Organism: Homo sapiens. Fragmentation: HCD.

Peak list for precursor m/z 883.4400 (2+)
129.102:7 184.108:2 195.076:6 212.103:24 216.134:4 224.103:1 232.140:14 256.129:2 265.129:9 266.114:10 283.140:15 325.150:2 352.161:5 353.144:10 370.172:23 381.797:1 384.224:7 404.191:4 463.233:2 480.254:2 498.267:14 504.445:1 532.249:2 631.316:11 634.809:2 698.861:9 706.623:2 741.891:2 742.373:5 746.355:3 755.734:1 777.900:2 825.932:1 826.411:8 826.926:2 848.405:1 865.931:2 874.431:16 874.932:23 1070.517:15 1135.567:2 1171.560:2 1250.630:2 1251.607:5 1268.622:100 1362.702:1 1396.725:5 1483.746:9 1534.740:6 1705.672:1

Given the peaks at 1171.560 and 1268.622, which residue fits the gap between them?
The spacing of 97.062 matches proline (P), whose residue mass is 97.053.

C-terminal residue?
Arginine [R].

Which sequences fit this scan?
* NPASKPTPVQDVQGDGR, 99%

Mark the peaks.
1268.622 y12+, 212.103 b2+, 370.172 b4+, 874.932 prec-NH3++, 874.431 prec-H2O++, 283.140 b3+, 1070.517 y10+, 232.140 y2+, 498.267 b5+, 631.316 y6+, 353.144 b4-NH3+, 266.114 b3-NH3+, 1483.746 y14+, 265.129 b3-H2O+, 698.861 y13++, 826.411 y16++, 384.224 int. PASK, 195.076 b2-NH3+, 1534.740 b15+, 352.161 b4-H2O+, 742.373 y14++, 1396.725 y13+, 1251.607 y12-NH3+, 404.191 y4+, 216.134 int. SK, 746.355 y7+, 777.900 y15++, 480.254 b5-H2O+, 184.108 a2+, 634.809 y12++, 1135.567 b11+, 532.249 y5+, 1250.630 y12-H2O+, 256.129 int. PAS, 1171.560 y11+, 1362.702 b13+

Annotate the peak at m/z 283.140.
The identity of the m/z 283.140 peak is b3+: the first 3 residues (NPA), charge 1+.

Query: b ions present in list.
b2, b3, b4, b5, b11, b13 and b15.

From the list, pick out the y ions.
y2, y4, y5, y6, y7, y10, y11, y12, y13, y14, y15 and y16.